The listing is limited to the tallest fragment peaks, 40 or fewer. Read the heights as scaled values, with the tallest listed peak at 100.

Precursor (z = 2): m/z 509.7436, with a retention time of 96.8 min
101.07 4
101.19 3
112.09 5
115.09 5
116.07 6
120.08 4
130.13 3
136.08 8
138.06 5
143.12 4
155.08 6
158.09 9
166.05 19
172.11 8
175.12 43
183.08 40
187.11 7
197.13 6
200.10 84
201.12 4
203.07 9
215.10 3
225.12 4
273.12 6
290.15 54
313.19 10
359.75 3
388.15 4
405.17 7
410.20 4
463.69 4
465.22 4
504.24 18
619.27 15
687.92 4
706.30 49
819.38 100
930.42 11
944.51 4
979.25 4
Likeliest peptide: AQLSDVDDR (0.99)
Modified residues: none
Chemical formula: C40H67N13O18
Theoretical neutral mass: 1017.4727 Da
Precursor mass error: -0.1 ppm
Share of listed intensity explained: 84%
Bond coverage: 7 of 8
Assigned peaks:
101.07 4 imm. Q
101.19 3 n/a
112.09 5 imm. R-NH3
115.09 5 n/a
116.07 6 n/a
120.08 4 n/a
130.13 3 n/a
136.08 8 n/a
138.06 5 n/a
143.12 4 n/a
155.08 6 n/a
158.09 9 y_1-NH3
166.05 19 n/a
172.11 8 a_2
175.12 43 y_1
183.08 40 b_2-NH3
187.11 7 internal DV-CO
197.13 6 n/a
200.10 84 b_2
201.12 4 internal LS
203.07 9 internal SD
215.10 3 internal DV
225.12 4 n/a
273.12 6 y_2-NH3
290.15 54 y_2
313.19 10 b_3
359.75 3 n/a
388.15 4 y_3-NH3
405.17 7 y_3
410.20 4 y_7++
463.69 4 n/a
465.22 4 y_8-H2O++
504.24 18 y_4
619.27 15 y_5
687.92 4 n/a
706.30 49 y_6
819.38 100 y_7
930.42 11 y_8-NH3
944.51 4 n/a
979.25 4 n/a

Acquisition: Species sampled: Brugia malayi. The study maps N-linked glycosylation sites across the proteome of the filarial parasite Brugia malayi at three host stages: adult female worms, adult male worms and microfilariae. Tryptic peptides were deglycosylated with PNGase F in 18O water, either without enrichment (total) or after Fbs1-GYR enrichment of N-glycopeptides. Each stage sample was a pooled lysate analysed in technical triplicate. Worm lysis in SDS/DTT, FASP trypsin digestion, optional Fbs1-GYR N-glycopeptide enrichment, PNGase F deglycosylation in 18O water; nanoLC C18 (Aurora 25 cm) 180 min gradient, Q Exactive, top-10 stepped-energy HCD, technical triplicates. Recorded for this sample: material: whole worms; time: adult male; treatment: PNGase F deglycosylation in 18O water; extract: total tryptic peptides (no enrichment). Protein digestion was performed with trypsin. The data come from Q Exactive.